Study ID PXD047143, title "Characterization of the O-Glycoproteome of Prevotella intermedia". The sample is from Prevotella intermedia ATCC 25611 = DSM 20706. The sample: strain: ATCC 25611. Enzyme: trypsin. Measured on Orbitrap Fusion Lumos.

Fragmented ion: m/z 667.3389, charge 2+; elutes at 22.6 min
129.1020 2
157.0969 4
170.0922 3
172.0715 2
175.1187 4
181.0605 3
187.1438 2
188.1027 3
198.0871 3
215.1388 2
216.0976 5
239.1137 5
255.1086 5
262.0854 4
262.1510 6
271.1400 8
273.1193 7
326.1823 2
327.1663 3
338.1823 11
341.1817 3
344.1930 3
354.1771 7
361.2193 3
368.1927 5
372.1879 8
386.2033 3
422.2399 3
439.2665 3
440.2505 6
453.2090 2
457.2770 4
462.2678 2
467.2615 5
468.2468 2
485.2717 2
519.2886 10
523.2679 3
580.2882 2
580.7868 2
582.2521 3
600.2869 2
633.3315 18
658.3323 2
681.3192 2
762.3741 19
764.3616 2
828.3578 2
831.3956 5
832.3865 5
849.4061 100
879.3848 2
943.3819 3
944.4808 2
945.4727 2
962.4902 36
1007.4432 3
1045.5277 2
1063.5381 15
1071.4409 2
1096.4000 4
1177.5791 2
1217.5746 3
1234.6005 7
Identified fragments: 849.4061 [y8]; 962.4902 [y9]; 762.3741 [y7]; 633.3315 [y6]; 1063.5381 [y10]; 519.2886 [y5]; 372.1879 [b4]; 271.1400 [b3]; 354.1771 [b4-18]; 1234.6005 [y12]; 273.1193 [int. GNT]; 262.1510 [y2]; 832.3865 [y8-17]; 467.2615 [b5-18]; 216.0976 [int. NT]; 831.3956 [y8-18]; 255.1086 [int. GNT-18]; 175.1187 [y1]; 457.2770 [a5]; 157.0969 [b2]; 361.2193 [y3]; 198.0871 [int. NT-18]; 523.2679 [y10-18^2]; 386.2033 [int. GNTL]; 1217.5746 [y12-17]; 188.1027 [int. NT-28]; 344.1930 [y3-17]; 172.0715 [int. GN]; 468.2468 [b5-17]; 1045.5277 [y10-18]; 462.2678 [y4]; 485.2717 [b5]; 658.3323 [parent-18^2]; 580.7868 [y11-17^2]; 215.1388 [int. TL]; 187.1438 [int. TL-28]; 580.2882 [y11-18^2]; 1177.5791 [y11]; 944.4808 [y9-18]; 129.1020 [a2]
Peptide: VGNTLSENGTVSR
Estimated confidence: secure, 99%
PTMs: none
Theoretical neutral mass: 1332.6634 Da
Precursor error: -0.1 ppm
Share of listed intensity explained: 81%
Cleavages seen: 12 of 12
Measured neutral mass: 1332.663 Da
Order not shown by the fragments: none
Further peaks fit a co-eluting peptide: NM(ox)QDM(ox)VEDYR (2+), giving 262.0854 [b2]; 338.1823 [y2]; 453.2090 [y3]; 582.2521 [y4]; 681.3192 [y5]; 828.3578 [y6]; 943.3819 [y7]; 1071.4409 [y8]